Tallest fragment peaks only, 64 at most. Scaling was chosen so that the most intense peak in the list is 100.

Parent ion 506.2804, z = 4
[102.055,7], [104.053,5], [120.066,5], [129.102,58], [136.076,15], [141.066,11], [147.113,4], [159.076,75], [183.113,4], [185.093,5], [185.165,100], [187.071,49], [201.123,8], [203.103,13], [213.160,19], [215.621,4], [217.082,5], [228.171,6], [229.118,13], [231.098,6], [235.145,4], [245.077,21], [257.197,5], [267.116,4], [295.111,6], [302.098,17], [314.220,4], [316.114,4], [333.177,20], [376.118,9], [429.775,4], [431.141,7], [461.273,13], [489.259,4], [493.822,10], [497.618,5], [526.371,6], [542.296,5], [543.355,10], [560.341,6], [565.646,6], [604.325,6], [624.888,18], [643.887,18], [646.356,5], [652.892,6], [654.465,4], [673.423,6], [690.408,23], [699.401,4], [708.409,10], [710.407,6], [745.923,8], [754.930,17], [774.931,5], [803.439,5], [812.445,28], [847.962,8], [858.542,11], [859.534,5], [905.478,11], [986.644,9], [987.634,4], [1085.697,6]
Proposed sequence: VVDADEMYLKGKLVKKEG (prob. 90%)
Mass error: +2.9 ppm | Explained intensity: 19% | Cleavages seen: 6 of 17 | Neutral mass: 2021.092 Da | Order taken from the database: V1-L9, G11-K12, K16-G18
Peak identities: immonium E at 102.055, immonium M at 104.053, immonium Y at 136.076, y2-18 at 187.071, y3 at 333.177, y8(2+) at 429.775, y4 at 461.273, y9(2+) at 493.822, y5 at 560.341, y6 at 673.423, y8 at 858.542, y9 at 986.644

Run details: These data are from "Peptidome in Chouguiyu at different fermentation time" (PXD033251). Source species: Siniperca chuatsi. The study profiles the peptidome of Chouguiyu, a traditional fermented mandarin fish, after 0, 4 and 8 days of fermentation, with three samples per time point. It aims to identify ACE inhibitory peptides, their precursor proteins, and the microbes whose proteases may form them. Enzyme: none (no digestion step). Recorded with HCD fragmentation (instrument: Q Exactive HF).